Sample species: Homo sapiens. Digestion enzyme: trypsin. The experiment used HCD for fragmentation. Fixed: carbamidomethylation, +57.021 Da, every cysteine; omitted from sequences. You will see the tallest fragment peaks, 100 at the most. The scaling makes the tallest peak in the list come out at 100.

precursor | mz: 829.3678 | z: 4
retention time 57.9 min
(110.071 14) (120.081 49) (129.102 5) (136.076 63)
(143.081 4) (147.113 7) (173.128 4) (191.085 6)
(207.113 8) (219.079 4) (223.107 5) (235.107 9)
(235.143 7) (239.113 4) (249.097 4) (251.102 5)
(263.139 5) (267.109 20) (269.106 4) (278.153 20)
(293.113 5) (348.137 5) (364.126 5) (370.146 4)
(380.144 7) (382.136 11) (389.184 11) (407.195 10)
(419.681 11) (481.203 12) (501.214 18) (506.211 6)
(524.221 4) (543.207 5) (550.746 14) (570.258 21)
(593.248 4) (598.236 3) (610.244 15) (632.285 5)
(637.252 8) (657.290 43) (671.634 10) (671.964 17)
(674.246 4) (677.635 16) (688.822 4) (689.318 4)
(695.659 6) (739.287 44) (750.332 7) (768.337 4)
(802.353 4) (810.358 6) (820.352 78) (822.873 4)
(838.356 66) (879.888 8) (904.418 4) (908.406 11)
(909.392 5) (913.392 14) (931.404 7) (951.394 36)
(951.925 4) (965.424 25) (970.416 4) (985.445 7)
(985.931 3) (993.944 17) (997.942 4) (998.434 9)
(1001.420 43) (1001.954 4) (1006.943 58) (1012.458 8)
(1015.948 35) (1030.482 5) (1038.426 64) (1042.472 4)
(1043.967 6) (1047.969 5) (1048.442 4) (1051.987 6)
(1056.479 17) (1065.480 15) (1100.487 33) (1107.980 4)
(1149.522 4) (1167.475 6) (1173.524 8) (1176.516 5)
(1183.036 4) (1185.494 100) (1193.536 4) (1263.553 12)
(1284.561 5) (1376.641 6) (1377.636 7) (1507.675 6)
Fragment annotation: 147.113 = y1 +K; 278.153 = y2 +M; 407.195 = y3 +E; 570.258 = y4 +Y; 657.290 = y5 +S; 820.352 = y6 +Y; 951.394 = y7 +M; 1038.426 = y8 +S; 1185.494 = y9 +F; 593.248 = y9++; 1284.561 = y10 +V; 750.332 = y12++ +NT; 1107.980 = y18++; 267.109 = b2 +HE; 382.136 = b3 +D; 481.203 = b4 +V; 610.244 = b5 +E; 739.287 = b6 +E; 370.146 = b6++; 838.356 = b7 +V; 419.681 = b7++; 1001.420 = b8 +Y; 501.214 = b8++; 1100.487 = b9 +V; 550.746 = b9++; 1263.553 = b10 +Y; 632.285 = b10++; 1376.641 = b11 +L; 688.822 = b11++; 1507.675 = b12 +M; 822.873 = b13++ +H; 879.888 = b14++ +N; 908.406 = b15++ +G; 965.424 = b16++ +N; 1015.948 = b17++ +T; 677.635 = b17+++; 1065.480 = b18++ +V; 129.102 = y1-H2O; 389.184 = y3-H2O; 1167.475 = y9-H2O; 249.097 = b2-H2O; 364.126 = b3-H2O; 1006.943 = b17-H2O++; 1056.479 = b18-H2O++; 1173.524 = b20-H2O++; 239.113 = a2; 810.358 = a7; 191.085 = int. SM-CO; 207.113 = int. FS-CO; 219.079 = int. SM; 223.107 = int. YS-CO; 235.107 = int. FS; 235.143 = int. VY-CO; 251.102 = int. YS; 263.139 = int. VY; 269.106 = int. MH; 293.113 = int. YE; 380.144 = int. SYE; 543.207 = int. YSYE; 110.071 = immonium H; 120.081 = immonium F; 136.076 = immonium Y; 689.318 = b11++ isotope; 1377.636 = b11 isotope
Leading candidate: HEDVEEVYVYLMHNGNTVFSMYSYEMK, probability 99%
Modifications: none
Elemental formula: C148H212N34O47S3
Calculated monoisotopic mass: 3313.4406 Da
Explained intensity: 84%
Cleavages seen: 25 of 26
Order not shown by the fragments: H1-E2